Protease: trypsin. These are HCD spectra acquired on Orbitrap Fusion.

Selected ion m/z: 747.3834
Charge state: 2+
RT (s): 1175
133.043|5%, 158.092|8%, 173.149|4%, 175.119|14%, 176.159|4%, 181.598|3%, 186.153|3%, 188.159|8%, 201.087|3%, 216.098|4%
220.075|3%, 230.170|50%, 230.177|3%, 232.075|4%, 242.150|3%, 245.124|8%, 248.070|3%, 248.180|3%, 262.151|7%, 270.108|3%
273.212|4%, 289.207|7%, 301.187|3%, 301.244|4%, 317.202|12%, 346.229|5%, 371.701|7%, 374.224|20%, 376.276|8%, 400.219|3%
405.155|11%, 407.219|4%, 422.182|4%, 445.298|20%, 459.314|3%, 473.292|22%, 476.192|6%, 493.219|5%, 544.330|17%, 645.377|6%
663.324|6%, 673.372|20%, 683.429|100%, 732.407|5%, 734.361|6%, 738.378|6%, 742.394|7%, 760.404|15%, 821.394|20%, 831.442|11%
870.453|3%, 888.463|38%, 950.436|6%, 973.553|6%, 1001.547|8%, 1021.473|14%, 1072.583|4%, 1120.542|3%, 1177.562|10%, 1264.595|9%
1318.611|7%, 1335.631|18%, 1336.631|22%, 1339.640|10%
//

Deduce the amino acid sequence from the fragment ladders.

Neutral precursor mass: 1492.752 Da, from m/z 747.3834 at charge 2+.

y ladder, starting at 19.018 for water plus a proton, read from the C-terminus:
y1 175.119: +156.101 = R
y2 262.151: +87.032 = S
y3 422.182: +160.031 = C(+57.02)
y4 493.219: +71.037 = A
y6 663.324: +170.105 = a gap that fits A + V, or G + L/I (order open)
y7 734.361: +71.037 = A
y8 821.394: +87.033 = S
y9 950.436: +129.042 = E
y10 1021.473: +71.037 = A
y11 1120.542: +99.069 = V
y12 1177.562: +57.020 = G
From the last y ion to the intact peptide (MH+): 316.20 = S with the terminal +229.16

b ions in order from the N-terminus, measured from a proton (1.007):
b1 317.202: +316.195 = S with the terminal +229.16
b2 374.224: +57.022 = G
b3 473.292: +99.068 = V
b4 544.330: +71.038 = A
b5 673.372: +129.042 = E
b6 760.404: +87.032 = S
b7 831.442: +71.038 = A
b8 888.463: +57.021 = G
b9 1001.547: +113.084 = L/I
b10 1072.583: +71.036 = A
Remainder from the last b ion to MH+ minus water: 403.17 = an unread stretch

So the match is [+229.1629]-SGVAESAGLAC[+57.0215]SR, and its mass works out to 1492.751 Da. The mass differences alone cannot distinguish L from I.

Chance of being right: 0.99
Marked peaks:
ion	m/z
imm(C(cam))	133.043
y1-NH3	158.092
y1	175.119
internal AE	201.087
internal SAG	216.098
internal C[+57.0215]S-CO	220.075
cleaved tag	230.170
internal AC[+57.0215]	232.075
internal AGL	242.150
y2-NH3	245.124
internal C[+57.0215]S	248.070
y2	262.151
a1	289.207
b1	317.202
a2	346.229
b2	374.224
y3-NH3	405.155
y3	422.182
a3	445.298
b3	473.292
y4-NH3	476.192
y4	493.219
b4	544.330
a5	645.377
y6	663.324
b5	673.372
a6	732.407
y7	734.361
p-H2O 2+	738.378
b6-H2O	742.394
b6	760.404
y8	821.394
b7	831.442
b8-H2O	870.453
b8	888.463
y9	950.436
a9	973.553
b9	1001.547
y10	1021.473
b10	1072.583
y11	1120.542
y12	1177.562